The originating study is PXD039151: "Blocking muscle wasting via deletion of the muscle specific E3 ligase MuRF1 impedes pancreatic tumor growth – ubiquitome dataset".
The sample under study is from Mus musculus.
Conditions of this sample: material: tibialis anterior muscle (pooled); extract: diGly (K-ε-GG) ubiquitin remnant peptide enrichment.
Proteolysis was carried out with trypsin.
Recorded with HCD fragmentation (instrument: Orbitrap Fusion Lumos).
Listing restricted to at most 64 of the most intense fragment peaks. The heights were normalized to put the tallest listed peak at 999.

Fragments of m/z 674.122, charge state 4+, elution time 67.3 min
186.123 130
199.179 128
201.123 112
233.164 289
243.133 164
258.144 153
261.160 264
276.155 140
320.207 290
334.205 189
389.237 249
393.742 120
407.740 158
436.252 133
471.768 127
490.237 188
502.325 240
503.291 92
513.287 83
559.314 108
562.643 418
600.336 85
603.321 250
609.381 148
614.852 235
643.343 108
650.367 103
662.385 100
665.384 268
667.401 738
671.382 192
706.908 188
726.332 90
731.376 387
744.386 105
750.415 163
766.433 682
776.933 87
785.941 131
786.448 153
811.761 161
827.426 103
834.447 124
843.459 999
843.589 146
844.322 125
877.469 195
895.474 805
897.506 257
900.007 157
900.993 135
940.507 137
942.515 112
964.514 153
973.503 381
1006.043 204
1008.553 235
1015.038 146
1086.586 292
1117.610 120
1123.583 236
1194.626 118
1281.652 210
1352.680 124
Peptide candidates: {"FIRIHFGATGKLASADIETYLLEK": "confident, 99%"}
Molecular formula: C125H197N31O35
Observed mass: 2692.459 Da
Order not shown by the fragments: F1-I2, R3-H5, T9-K11, E23-K24
Matched peaks: int(GK) 186.12, a(2) 233.16, int(IE) 243.13, y(2)-H2O 258.14, b(2) 261.16, y(2) 276.16, b(5) 2+ 334.21, y(3) 389.24, b(6) 2+ 407.74, b(7) 2+ 436.25, b(8) 2+ 471.77, y(4) 502.33, b(9)-H2O 2+ 513.29, b(16) 3+ 562.64, b(17) 3+ 600.34, b(11) 2+ 614.85, b(18) 3+ 643.34, b(5)-NH3 650.37, b(12)-H2O 2+ 662.39, y(5) 665.38, b(5) 667.40, b(12) 2+ 671.38, b(13) 2+ 706.91, b(20) 3+ 731.38, b(14) 2+ 750.42, y(6) 766.43, b(15)-H2O 2+ 776.93, b(15) 2+ 785.94, b(15) 2+ 13C 786.45, y(22) 3+ 811.76, b(16)-H2O 2+ 834.45, b(16) 2+ 843.46, y(7)-H2O 877.47, y(7) 895.47, b(17) 2+ 900.01, y(18) 2+ 940.51, b(8) 942.52, b(18) 2+ 964.51, b(19)-H2O 2+ 1006.04, y(8) 1008.55, b(19) 2+ 1015.04, y(9) 1123.58, y(10) 1194.63, y(11) 1281.65, y(12) 1352.68